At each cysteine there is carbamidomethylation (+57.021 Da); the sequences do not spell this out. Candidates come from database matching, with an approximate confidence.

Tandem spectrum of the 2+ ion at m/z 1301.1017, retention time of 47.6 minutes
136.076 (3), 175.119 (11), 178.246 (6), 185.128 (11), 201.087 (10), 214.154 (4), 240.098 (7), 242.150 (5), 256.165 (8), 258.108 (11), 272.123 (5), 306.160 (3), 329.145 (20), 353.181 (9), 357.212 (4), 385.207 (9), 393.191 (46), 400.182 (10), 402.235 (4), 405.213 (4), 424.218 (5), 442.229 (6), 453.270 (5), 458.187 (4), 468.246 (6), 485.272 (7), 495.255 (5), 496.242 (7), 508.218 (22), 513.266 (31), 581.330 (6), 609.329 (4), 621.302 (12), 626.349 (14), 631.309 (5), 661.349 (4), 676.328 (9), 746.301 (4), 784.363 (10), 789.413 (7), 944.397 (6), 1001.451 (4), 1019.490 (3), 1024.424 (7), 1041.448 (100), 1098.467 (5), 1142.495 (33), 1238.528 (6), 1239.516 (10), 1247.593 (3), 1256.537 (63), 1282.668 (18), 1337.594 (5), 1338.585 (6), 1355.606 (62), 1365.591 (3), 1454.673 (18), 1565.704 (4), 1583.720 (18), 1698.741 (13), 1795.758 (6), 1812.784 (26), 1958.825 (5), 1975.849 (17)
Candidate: IAAEQLYNDEVVNTPCYIDSMR
ID confidence: 99%
Other possibilities: -
Mods: only the fixed ones
Theoretical neutral mass: 2600.1887 Da
Mass error: +0.1 ppm
Explained intensity: 88%
Cleavages seen: 20 of 21
Species: Prevotella intermedia
Measured neutral mass: 2600.189 Da
Order taken from the database: I1-A2
Fragment annotation:
136.076 3 imm. Y
175.119 11 y1
178.246 6 ?
185.128 11 b2
201.087 10 internal AE
214.154 4 internal QL-CO
240.098 7 internal EQ-H2O
242.150 5 internal QL
256.165 8 b3
258.108 11 internal EQ
272.123 5 internal AAE
306.160 3 y2
329.145 20 internal AEQ
353.181 9 ?
357.212 4 a4
385.207 9 b4
393.191 46 y3
400.182 10 internal AAEQ
402.235 4 ?
405.213 4 internal QLY
424.218 5 ?
442.229 6 internal AEQL
453.270 5 ?
458.187 4 internal NDEV
468.246 6 ?
485.272 7 a5
495.255 5 b5-H2O
496.242 7 b5-NH3
508.218 22 y4
513.266 31 b5
581.330 6 ?
609.329 4 b6-NH3
621.302 12 y5
626.349 14 b6
631.309 5 ?
661.349 4 ?
676.328 9 ?
746.301 4 ?
784.363 10 y6
789.413 7 b7
944.397 6 y7
1001.451 4 b9-NH3
1019.490 3 ?
1024.424 7 y8-NH3
1041.448 100 y8
1098.467 5 ?
1142.495 33 y9
1238.528 6 y10-H2O
1239.516 10 y10-NH3
1247.593 3 ?
1256.537 63 y10
1282.668 18 ?
1337.594 5 y11-H2O
1338.585 6 y11-NH3
1355.606 62 y11
1365.591 3 ?
1454.673 18 y12
1565.704 4 y13-H2O
1583.720 18 y13
1698.741 13 y14
1795.758 6 y15-NH3
1812.784 26 y15
1958.825 5 y16-NH3
1975.849 17 y16

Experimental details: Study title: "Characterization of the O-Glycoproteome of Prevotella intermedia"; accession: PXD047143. Sample from Prevotella intermedia ATCC 25611 = DSM 20706. Enzyme: trypsin. Mass spectrometer: Orbitrap Fusion Lumos.